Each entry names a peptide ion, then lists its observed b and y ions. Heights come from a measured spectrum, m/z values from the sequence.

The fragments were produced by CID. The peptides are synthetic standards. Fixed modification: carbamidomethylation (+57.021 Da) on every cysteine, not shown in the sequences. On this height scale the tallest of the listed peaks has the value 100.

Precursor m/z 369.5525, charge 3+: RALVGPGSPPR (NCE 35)
175.119  21 y1
185.116  6 y3^2+
220.653  2 b4^2+
228.632  7 y4^2+
249.163  10 b5^2+
272.172  4 y2
297.690  17 b6^2+
305.669  65 y6^2+
326.200  33 b7^2+
334.180  27 y7^2+
341.230  8 b3
383.714  1 y8^2+
440.298  58 b4
456.257  19 y4
497.319  100 b5
513.278  19 y5
610.331  2 y6
651.394  7 b7
738.426  2 b8

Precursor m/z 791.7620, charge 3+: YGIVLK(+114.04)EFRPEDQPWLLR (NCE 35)
288.203  2 y2
294.187  1 y4^2+
334.176  16 b3
342.713  4 y5^2+
401.287  2 y3
406.742  2 y6^2+
433.245  9 b4
532.792  2 b8^2+
546.329  14 b5
577.304  10 y9^2+
587.366  8 y4
610.843  47 b9^2+
655.354  48 y10^2+
659.369  4 b10^2+
684.419  13 y5
723.891  4 b11^2+
728.888  76 y11^2+
781.404  7 b12^2+
812.478  25 y6
845.433  14 b13^2+
893.960  2 b14^2+
914.479  100 y13^2+
917.509  15 b7
927.505  6 y7
971.021  55 y14^2+
1020.555  56 y15^2+
1043.542  8 b16^2+
1056.547  4 y8
1064.578  13 b8
1077.097  7 y16^2+
1100.083  14 b17^2+
1105.608  7 y17^2+
1153.600  50 y9
1220.679  6 b9

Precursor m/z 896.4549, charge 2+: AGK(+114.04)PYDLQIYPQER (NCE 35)
304.162  1 y2
371.204  46 b3
432.220  1 y3
468.257  1 b4
529.273  92 y4
631.320  6 b5
632.322  2 b10^2+
692.336  93 y5
711.357  11 y11^2+
746.347  17 b6
805.420  19 y6
832.426  27 y12^2+
859.431  17 b7
860.936  5 y13^2+
933.479  20 y7
987.489  13 b8
1046.563  24 y8
1100.573  58 b9
1161.590  10 y9
1263.637  67 b10
1324.653  3 y10
1421.706  100 y11
1488.748  1 b12
1617.791  3 b13

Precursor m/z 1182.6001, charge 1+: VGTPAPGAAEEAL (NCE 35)
426.235  4 b5
651.346  3 b8
722.383  3 b9
757.373  100 y8
828.410  3 y9
851.426  6 b10
925.463  66 y10
980.468  13 b11
1026.510  22 y11
1051.505  29 b12
1083.532  2 y12

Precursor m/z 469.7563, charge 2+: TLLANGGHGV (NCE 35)
175.108  2 y2
215.139  46 b2
312.167  2 y3
328.223  19 b3
362.690  24 y8^2+
369.188  6 y4
382.706  4 b8^2+
399.260  13 b4
411.217  21 b9^2+
419.233  7 y9^2+
426.210  21 y5
513.303  4 b5
540.253  23 y6
611.290  42 y7
627.346  3 b7
724.374  100 y8
821.426  3 b9

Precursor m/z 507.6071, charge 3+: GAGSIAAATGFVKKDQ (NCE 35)
273.119  3 b4
382.719  1 y6^2+
386.203  7 b5
411.229  2 y7^2+
457.241  2 b6
461.753  2 y8^2+
497.272  5 y9^2+
532.790  22 y10^2+
568.309  79 y11^2+
624.851  20 y12^2+
668.367  7 y13^2+
687.872  9 b15^2+
696.878  100 y14^2+

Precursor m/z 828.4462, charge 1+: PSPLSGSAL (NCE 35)
282.145  2 b3
395.229  11 b4
434.225  4 y5
482.261  5 b5
539.282  5 b6
626.314  17 b7
644.361  100 y7
697.352  32 b8
731.393  5 y8

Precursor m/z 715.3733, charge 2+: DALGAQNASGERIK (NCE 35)
260.197  1 y2
300.155  3 b3
357.177  5 b4
416.298  10 y3
428.214  6 b5
501.770  4 y9^2+
537.289  8 y10^2+
545.341  3 y4
556.273  4 b6
565.799  40 y11^2+
585.779  6 b12^2+
602.362  14 y5
622.341  47 y12^2+
642.321  1 b13^2+
657.860  100 y13^2+
670.315  3 b7
689.394  25 y6
741.353  6 b8
760.431  17 y7
828.385  3 b9
874.474  27 y8
1002.533  23 y9
1014.449  3 b11
1073.570  9 y10
1130.591  19 y11
1170.550  6 b12
1283.634  9 b13

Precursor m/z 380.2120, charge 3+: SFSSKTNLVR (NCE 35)
235.108  13 b2
409.172  3 b4
452.764  100 y8^2+
501.314  2 y4
526.298  1 y9^2+

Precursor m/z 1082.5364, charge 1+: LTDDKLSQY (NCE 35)
330.166  1 b3
445.193  13 b4
510.256  2 y4
573.288  30 b5
638.351  15 y5
686.372  81 b6
753.378  30 y6
773.404  44 b7
868.405  15 y7
901.463  100 b8
969.452  3 y8

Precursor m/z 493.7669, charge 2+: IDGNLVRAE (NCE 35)
148.060  5 y1
219.098  5 y2
229.118  10 b2
286.140  2 b3
375.199  28 y3
379.711  3 y7^2+
384.722  3 b7^2+
400.183  10 b4
420.240  8 b8^2+
437.225  5 y8^2+
474.267  100 y4
513.267  8 b5
587.351  17 y5
612.335  9 b6
701.394  10 y6
758.416  28 y7
768.436  7 b7
839.473  8 b8
873.442  8 y8

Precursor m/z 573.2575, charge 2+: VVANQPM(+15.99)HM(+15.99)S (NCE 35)
199.144  12 b2
253.085  2 y2
270.181  6 b3
381.649  2 y6^2+
384.224  6 b4
390.144  9 y3
438.671  6 y7^2+
474.189  53 y8^2+
512.283  42 b5
520.736  21 b9^2+
523.723  9 y9^2+
537.180  3 y4
634.232  100 y5
756.371  5 b7
762.291  6 y6
876.334  18 y7
893.430  4 b8
947.371  48 y8